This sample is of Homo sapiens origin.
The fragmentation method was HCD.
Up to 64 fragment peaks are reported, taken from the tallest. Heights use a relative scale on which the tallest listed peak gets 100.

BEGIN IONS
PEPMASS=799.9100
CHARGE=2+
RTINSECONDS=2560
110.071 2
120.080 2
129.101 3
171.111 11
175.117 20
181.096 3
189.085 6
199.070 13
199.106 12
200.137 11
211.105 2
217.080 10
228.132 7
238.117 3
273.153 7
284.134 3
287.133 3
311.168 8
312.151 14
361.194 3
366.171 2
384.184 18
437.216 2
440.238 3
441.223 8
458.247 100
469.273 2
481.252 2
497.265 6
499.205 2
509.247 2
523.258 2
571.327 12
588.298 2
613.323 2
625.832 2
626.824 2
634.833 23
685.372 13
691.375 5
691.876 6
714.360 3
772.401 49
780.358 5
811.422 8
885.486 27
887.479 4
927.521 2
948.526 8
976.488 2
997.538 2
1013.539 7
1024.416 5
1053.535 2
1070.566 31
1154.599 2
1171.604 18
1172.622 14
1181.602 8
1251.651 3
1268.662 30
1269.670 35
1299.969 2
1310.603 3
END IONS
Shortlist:
- DTLPTGQLSNIPWR via the M+1 peak, fairly confident
Modified residues: none
Monoisotopic mass: 1596.8260 Da
Intensity explained: 81%
Species: Homo sapiens
Measured neutral mass: 1597.805 Da (M+1 peak)
Order not fixed by the main ion series: D1-T2
Matched peaks:
m/z 171.111: internal PT-CO
m/z 175.117: y1
m/z 181.096: internal PT-H2O
m/z 189.085: a2
m/z 199.070: b2-H2O
m/z 199.106: internal PT
m/z 200.137: internal NI-CO
m/z 217.080: b2
m/z 228.132: internal NI
m/z 284.134: internal PW
m/z 287.133: internal TGQ
m/z 312.151: b3-H2O
m/z 361.194: y2
m/z 384.184: internal PTGQ
m/z 440.238: y3-H2O
m/z 441.223: y3-NH3
m/z 458.247: y3
m/z 497.265: internal PTGQL
m/z 571.327: y4
m/z 625.832: y11-H2O++
m/z 634.833: y11++
m/z 685.372: y5
m/z 691.375: y12++
m/z 691.876: y12++ isotope
m/z 772.401: y6
m/z 885.486: y7
m/z 1013.539: y8
m/z 1053.535: y9-NH3
m/z 1070.566: y9
m/z 1171.604: y10
m/z 1268.662: y11
m/z 1269.670: y11 isotope